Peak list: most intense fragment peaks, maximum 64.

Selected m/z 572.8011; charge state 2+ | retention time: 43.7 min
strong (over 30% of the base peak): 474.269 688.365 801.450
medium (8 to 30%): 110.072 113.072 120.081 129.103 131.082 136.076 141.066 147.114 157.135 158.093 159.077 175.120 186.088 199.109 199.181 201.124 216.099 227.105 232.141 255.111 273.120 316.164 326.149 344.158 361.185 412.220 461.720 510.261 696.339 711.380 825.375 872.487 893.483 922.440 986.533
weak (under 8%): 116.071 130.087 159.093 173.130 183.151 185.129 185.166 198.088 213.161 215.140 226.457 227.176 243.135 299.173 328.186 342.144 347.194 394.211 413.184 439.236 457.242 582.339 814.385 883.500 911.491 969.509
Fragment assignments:
| m/z | ion |
|---|---|
| 175.12 | y1 |
| 232.14 | y2 |
| 361.19 | y3 |
| 474.27 | y4 |
| 688.37 | y6 |
| 801.45 | y7 |
| 872.49 | y8 |
| 986.53 | y9 |
| 159.08 | b2 |
| 273.12 | b3 |
| 344.16 | b4 |
| 457.24 | b5 |
| 158.09 | y1-17 |
| 969.51 | y9-17 |
| 141.07 | b2-18 |
| 255.11 | b3-18 |
| 326.15 | b4-18 |
| 439.24 | b5-18 |
| 131.08 | a2 |
| 316.16 | a4 |
| 157.14 | internal AL-28 |
| 185.13 | internal AL |
| 185.17 | internal VL-28 |
| 186.09 | internal NA |
| 198.09 | internal TN-18 |
| 213.16 | internal VL |
| 215.14 | internal LE-28 |
| 216.10 | internal TN |
| 243.14 | internal LE |
| 299.17 | internal NAL |
| 328.19 | internal LDV |
Call: GTNALDVLEGR - high, 95%
Intensity explained: 61% | Backbone bonds with an ion: 8 of 10 | Neutral mass: 1143.588 Da | Order not fixed by the main ion series: G1-T2, D6-V7

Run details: Peptides were produced with trypsin as the protease. Dissociation method: HCD.